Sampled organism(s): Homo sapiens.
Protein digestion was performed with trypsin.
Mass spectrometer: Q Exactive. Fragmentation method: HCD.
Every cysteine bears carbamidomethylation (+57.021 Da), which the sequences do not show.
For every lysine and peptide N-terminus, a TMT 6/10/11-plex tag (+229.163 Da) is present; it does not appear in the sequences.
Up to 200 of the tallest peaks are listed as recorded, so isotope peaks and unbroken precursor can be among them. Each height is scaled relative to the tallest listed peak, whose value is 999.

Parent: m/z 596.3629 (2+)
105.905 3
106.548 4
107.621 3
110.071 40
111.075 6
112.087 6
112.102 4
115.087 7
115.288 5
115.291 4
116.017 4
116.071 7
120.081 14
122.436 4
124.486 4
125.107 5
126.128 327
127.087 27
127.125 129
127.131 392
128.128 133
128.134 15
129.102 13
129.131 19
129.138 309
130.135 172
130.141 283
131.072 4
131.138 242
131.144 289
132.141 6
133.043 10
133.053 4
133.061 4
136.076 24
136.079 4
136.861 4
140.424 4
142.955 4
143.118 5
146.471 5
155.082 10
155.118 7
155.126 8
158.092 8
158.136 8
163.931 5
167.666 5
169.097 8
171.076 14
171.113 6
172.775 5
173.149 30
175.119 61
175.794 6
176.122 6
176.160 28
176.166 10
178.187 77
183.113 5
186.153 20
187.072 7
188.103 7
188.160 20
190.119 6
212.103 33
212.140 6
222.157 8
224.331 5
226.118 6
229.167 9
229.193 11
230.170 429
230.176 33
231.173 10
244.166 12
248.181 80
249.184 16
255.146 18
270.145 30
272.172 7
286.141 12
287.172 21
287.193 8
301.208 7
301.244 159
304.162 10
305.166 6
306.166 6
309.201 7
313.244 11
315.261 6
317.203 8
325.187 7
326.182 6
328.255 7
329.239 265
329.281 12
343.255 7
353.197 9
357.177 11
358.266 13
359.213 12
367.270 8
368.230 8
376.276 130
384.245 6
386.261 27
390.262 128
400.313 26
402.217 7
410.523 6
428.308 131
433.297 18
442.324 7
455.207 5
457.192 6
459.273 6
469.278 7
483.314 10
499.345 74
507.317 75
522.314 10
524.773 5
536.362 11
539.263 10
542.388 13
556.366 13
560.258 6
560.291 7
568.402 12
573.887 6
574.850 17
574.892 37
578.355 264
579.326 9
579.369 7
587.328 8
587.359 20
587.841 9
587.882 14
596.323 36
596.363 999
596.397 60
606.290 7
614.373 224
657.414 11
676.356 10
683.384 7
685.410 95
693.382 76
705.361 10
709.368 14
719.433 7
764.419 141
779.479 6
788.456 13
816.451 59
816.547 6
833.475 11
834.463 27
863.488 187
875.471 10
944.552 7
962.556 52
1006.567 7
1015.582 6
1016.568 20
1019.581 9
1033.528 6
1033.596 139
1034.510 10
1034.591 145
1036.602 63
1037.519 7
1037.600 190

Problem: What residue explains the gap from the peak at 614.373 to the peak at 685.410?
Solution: Delta = 71.037; match: alanine (A) (residue mass 71.037).

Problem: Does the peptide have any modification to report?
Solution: Nope.

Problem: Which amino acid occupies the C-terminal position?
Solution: Lysine, symbol K.

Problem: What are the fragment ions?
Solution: {"376.276": "y(1)", "507.317": "y(2)", "578.355": "y(3)", "693.382": "y(4)", "764.419": "y(5)", "863.488": "y(6)", "329.239": "b(1)", "428.308": "b(2)", "499.345": "b(3)", "614.373": "b(4)", "685.410": "b(5)", "816.451": "b(6)", "358.266": "y(1)-18", "676.356": "y(4)-17", "301.244": "a(1)", "400.313": "a(2)", "657.414": "a(5)", "788.456": "a(6)", "587.359": "p-18^2+", "596.363": "p^2+", "143.118": "VA-28 internal", "171.113": "VA internal", "187.072": "AD internal", "286.141": "VAD internal", "357.177": "VADA internal", "230.170": "tag ion", "126.128": "reporter ion", "127.125": "reporter ion", "127.131": "reporter ion", "128.128": "reporter ion", "128.134": "reporter ion", "129.131": "reporter ion", "129.138": "reporter ion", "130.135": "reporter ion", "130.141": "reporter ion", "131.138": "reporter ion", "131.144": "reporter ion", "132.141": "reporter ion M+1", "231.173": "tag ion M+1"}

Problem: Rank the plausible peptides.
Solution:
  VVADAMK (confidence 0.99)

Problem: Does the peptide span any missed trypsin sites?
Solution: Zero missed sites.

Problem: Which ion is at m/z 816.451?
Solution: m/z 816.451 represents b(6), namely the first 6 residues (VVADAM), charge 1+.